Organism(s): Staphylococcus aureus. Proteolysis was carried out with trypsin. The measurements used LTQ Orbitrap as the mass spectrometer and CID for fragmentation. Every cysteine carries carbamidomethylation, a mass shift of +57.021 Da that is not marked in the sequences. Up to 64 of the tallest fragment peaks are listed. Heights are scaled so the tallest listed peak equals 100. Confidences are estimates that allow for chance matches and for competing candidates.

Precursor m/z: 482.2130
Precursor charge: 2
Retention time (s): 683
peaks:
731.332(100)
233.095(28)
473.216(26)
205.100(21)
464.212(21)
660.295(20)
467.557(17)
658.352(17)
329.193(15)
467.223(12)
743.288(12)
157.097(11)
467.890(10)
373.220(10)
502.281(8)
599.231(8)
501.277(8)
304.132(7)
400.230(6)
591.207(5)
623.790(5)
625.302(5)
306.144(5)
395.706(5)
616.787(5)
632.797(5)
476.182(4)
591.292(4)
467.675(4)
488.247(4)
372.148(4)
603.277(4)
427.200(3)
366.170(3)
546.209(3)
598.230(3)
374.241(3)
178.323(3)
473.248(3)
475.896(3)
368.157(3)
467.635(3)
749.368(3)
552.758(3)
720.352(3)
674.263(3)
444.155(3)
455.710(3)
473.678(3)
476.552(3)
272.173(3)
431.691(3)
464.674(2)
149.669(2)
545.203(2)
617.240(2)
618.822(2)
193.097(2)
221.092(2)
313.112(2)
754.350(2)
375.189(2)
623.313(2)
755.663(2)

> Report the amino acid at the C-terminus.
Arginine, written R.

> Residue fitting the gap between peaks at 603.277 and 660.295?
It works out to 57.018, which fits glycine (G) (residue mass 57.021).

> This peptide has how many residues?
A total of 9 residues.

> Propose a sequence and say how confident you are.
* TMAGDDPTR, 99%

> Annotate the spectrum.
373.220,y3
488.247,y4
603.277,y5
660.295,y6
731.332,y7
366.170,y7^2+
431.691,y8^2+
233.095,b2
304.132,b3
476.182,b5
591.207,b6
205.100,a2

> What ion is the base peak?
The ion y7 accounts for m/z 731.332: the last 7 residues (AGDDPTR), charge 1+.

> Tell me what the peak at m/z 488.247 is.
The peak at m/z 488.247 belongs to y4, i.e. the last 4 residues (DPTR), charge 1+.